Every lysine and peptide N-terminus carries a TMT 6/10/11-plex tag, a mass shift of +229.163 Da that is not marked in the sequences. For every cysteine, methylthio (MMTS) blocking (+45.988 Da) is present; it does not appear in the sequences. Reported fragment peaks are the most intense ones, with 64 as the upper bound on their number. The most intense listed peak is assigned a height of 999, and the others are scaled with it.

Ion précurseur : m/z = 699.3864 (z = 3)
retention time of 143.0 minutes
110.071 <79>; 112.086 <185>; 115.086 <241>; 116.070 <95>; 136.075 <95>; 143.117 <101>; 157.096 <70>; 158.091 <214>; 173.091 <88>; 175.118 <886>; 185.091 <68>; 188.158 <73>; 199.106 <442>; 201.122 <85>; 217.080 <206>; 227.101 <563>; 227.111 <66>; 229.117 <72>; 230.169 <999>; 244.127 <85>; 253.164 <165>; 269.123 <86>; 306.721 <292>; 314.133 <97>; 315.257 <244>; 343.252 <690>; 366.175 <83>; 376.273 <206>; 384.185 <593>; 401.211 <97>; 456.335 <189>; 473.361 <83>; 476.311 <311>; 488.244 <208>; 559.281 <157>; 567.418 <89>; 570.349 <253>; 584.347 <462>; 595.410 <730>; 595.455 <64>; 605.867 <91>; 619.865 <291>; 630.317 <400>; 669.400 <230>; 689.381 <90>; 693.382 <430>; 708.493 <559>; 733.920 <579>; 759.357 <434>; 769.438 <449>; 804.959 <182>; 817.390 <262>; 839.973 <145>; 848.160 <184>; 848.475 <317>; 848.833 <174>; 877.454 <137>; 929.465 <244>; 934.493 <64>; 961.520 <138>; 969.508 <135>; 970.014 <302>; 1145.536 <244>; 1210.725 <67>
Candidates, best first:
* LLRLPESEAVEAASPER [99%]
PTMs: only the fixed ones | Error: -4.9 ppm | Bond coverage: 12 of 16 | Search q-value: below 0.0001 | Observed mass: 2095.137 Da
Interpreted peaks:
110.071 <79> [?]; 112.086 <185> [immonium R-NH3]; 115.086 <241> [?]; 116.070 <95> [?]; 136.075 <95> [?]; 143.117 <101> [?]; 157.096 <70> [internal SP-CO]; 158.091 <214> [y(1)-NH3+]; 173.091 <88> [?]; 175.118 <886> [y(1)+]; 185.091 <68> [internal SP]; 188.158 <73> [?]; 199.106 <442> [internal PE-CO]; 201.122 <85> [internal VE-CO]; 217.080 <206> [internal ES]; 227.101 <563> [internal PE]; 227.111 <66> [?]; 229.117 <72> [internal VE]; 230.169 <999> [whole tag]; 244.127 <85> [?]; 253.164 <165> [?]; 269.123 <86> [?]; 306.721 <292> [b(3)++]; 314.133 <97> [internal PES]; 315.257 <244> [a(1)+]; 343.252 <690> [b(1)+]; 366.175 <83> [?]; 376.273 <206> [?]; 384.185 <593> [y(3)-NH3+]; 401.211 <97> [y(3)+]; 456.335 <189> [b(2)+]; 473.361 <83> [?]; 476.311 <311> [b(6)++]; 488.244 <208> [y(4)+]; 559.281 <157> [y(5)+]; 567.418 <89> [?]; 570.349 <253> [?]; 584.347 <462> [b(8)++]; 595.410 <730> [b(3)-NH3+]; 595.455 <64> [?]; 605.867 <91> [?]; 619.865 <291> [b(9)++]; 630.317 <400> [y(6)+]; 669.400 <230> [b(10)++]; 689.381 <90> [?]; 693.382 <430> [p-H2O+++]; 708.493 <559> [b(4)-NH3+]; 733.920 <579> [b(11)++]; 759.357 <434> [y(7)+]; 769.438 <449> [b(12)++]; 804.959 <182> [b(13)++]; 817.390 <262> [?]; 839.973 <145> [?]; 848.160 <184> [?]; 848.475 <317> [b(14)++]; 848.833 <174> [?]; 877.454 <137> [y(16)++]; 929.465 <244> [y(9)+]; 934.493 <64> [?]; 961.520 <138> [b(16)++]; 969.508 <135> [?]; 970.014 <302> [?]; 1145.536 <244> [y(11)+]; 1210.725 <67> [?]

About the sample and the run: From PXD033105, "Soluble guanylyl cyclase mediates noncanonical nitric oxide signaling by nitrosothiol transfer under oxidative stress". Organisms in this study: Mus musculus and Rattus norvegicus. Digestion protease: trypsin. Instrument used: Q Exactive HF.